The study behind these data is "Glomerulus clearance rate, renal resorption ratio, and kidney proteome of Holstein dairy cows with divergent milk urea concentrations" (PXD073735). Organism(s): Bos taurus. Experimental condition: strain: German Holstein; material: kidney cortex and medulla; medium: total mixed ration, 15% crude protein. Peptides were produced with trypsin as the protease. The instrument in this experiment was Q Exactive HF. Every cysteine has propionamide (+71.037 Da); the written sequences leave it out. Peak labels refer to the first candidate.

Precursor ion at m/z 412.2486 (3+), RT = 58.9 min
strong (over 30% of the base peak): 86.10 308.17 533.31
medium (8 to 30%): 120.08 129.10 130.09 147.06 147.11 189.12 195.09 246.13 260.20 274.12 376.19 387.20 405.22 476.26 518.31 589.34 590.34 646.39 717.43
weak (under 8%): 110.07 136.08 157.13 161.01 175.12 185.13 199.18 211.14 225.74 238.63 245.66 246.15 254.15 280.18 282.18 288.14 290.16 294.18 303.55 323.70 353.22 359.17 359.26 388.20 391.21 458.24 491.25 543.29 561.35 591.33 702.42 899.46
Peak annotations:
y1	147.11
y2	260.20
y3	359.26
y4	533.31
y5	646.39
y5++	323.70
y6	717.43
b2	195.09
b3	308.17
b4	405.22
b5	518.31
b6	589.34
y1-H2O	129.10
y1-NH3	130.09
b3-H2O	290.16
a3	280.18
a6	561.35
LA-CO internal	157.13
LA internal	185.13
IP internal	211.14
CV-CO internal	246.13
CV internal	274.12
PLA internal	282.18
LC internal	288.14
ALC internal	359.17
LCV internal	387.20
ALCV internal	458.24
Imm-L/I	86.10
Imm-H	110.07
Hits: {"GHIPLALCVLK": "99%"}
Chemical formula: C57H99N15O13S
Precursor error: -2.2 ppm
Share of listed intensity explained: 78%
Source protein: Acyl-CoA synthetase short-chain family member 3, mitochondrial (ACSS3, A7MB45)
Residues whose order the peaks leave open: G1-H2